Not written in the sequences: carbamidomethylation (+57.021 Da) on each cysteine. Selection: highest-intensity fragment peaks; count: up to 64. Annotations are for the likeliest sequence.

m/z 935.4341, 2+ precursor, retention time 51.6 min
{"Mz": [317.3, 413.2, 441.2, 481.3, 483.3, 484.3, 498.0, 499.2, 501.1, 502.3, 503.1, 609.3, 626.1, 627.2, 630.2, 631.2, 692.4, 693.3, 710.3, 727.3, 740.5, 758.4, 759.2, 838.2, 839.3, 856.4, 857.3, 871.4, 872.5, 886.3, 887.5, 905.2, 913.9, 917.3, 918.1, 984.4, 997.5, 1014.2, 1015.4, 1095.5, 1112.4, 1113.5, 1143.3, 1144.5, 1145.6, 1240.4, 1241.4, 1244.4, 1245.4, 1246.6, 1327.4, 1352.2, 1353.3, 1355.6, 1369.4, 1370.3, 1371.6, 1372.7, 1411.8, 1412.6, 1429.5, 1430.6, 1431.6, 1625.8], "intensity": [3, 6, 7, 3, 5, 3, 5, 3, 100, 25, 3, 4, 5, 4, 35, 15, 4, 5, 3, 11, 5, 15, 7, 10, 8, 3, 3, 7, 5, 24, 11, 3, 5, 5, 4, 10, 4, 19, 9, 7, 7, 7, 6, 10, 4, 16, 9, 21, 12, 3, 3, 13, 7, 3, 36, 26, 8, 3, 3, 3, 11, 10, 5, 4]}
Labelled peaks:
  317.3 y3
  501.1 y5
  630.2 y6
  758.4 y7
  886.3 y8
  1014.2 y9
  1143.3 y10
  1244.4 y11
  1429.5 y13
  441.2 b3
  498.0 b4
  626.1 b5
  727.3 b6
  984.4 b8
  1112.4 b9
  1240.4 b10
  1369.4 b11
  1355.6 y12-NH3
  609.3 b5-NH3
  710.3 b6-NH3
  838.2 b7-H2O
  1095.5 b9-NH3
  1352.2 b11-NH3
  413.2 a3
  502.3 y5 13C
  631.2 y6 13C
  759.2 y7 13C
  1015.4 y9 13C
  1241.4 b10 13C
  1245.4 y11 13C
  1353.3 b11-NH3 13C
  1370.3 b11 13C
  1430.6 y13 13C
Candidate: [Delta:H(2)C(2)]-NNWGQTEQQQEPSAAR
Confidence: high, 85%
PTMs: an acetaldehyde adduct on the N-terminus
Precursor mass error: +7.2 ppm
Bond coverage: 10 of 15
Protein match: ATP-dependent protease ATPase subunit HslU (hslU, P0A6H6)
Location: 141-156
Order not shown by the fragments: N1-W3, P12-S13, A14-R16

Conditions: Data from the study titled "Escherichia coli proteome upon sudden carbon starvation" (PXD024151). Sample from Escherichia coli. The study compares the proteome of Escherichia coli in exponential growth in LB with cells that were suddenly shifted to carbon-free M9 salts for 4 hours. Each condition has two biological replicates, analysed label-free. Recorded for this sample: material: cells. The protease used was trypsin. Instrument: LTQ Orbitrap Elite (fragmentation by CID). Fragment m/z values are accurate only to about 0.5.